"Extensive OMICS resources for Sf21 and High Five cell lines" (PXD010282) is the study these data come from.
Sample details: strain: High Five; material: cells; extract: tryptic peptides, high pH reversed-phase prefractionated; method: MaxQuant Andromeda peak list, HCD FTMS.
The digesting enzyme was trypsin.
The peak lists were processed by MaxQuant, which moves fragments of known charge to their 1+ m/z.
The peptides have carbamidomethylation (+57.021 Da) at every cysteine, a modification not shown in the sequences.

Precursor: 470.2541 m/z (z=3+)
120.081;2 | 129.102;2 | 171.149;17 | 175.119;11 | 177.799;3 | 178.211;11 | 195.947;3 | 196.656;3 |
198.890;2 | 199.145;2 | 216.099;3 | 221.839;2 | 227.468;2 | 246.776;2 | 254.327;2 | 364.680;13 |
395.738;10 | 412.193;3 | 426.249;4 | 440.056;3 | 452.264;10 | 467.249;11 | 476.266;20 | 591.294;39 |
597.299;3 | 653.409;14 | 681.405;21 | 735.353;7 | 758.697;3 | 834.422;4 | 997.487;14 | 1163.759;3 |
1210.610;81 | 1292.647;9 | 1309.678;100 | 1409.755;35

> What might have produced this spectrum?
VVGRPTAHDAVMR [99%]

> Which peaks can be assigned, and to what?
{"a2+": 171.15, "y1+": 175.12, "b2+": 199.15, "y6++": 364.68, "internal RPTA": 426.25, "b9++": 467.25, "y4+": 476.27, "y5+": 591.29, "y11-NH3++": 597.30, "a7+": 653.41, "b7+": 681.41, "y9+": 997.49, "y11+": 1210.61, "y12-NH3+": 1292.65, "y12+": 1309.68}